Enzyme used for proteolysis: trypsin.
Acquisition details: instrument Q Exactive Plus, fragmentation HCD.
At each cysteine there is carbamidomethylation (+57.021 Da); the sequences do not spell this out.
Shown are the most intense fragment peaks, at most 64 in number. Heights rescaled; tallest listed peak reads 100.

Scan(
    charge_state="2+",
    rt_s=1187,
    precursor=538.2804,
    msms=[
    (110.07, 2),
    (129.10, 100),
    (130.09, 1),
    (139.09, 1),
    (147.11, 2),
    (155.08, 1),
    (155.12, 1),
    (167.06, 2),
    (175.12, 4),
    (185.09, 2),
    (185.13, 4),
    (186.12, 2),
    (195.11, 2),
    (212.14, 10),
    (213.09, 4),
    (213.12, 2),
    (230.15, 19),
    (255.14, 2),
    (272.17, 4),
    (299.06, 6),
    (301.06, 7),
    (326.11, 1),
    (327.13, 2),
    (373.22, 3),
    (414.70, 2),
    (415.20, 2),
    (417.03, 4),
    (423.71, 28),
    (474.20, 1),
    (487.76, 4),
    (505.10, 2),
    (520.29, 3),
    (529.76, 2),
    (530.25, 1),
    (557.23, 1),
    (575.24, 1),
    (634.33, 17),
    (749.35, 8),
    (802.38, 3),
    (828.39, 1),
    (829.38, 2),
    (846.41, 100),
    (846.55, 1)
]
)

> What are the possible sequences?
  TKPDNFTPR - 0.99

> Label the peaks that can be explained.
175.12 y1 | 185.09 PD-CO internal | 212.14 b2-H2O | 213.09 PD internal | 213.12 b2-NH3 | 230.15 b2 | 255.14 y2-NH3 | 272.17 y2 | 327.13 PDN internal | 373.22 y3 | 414.70 y7-H2O++ | 415.20 y7-NH3++ | 423.71 y7++ | 474.20 PDNF internal | 487.76 y8++ | 529.76 prec-NH3++ | 575.24 PDNFT internal | 634.33 y5 | 749.35 y6 | 828.39 y7-H2O | 829.38 y7-NH3 | 846.41 y7

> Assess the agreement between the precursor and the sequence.
m/z calculated: 538.2802. Resulting error: +0.4 ppm.

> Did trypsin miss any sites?
Missed cleavages: none.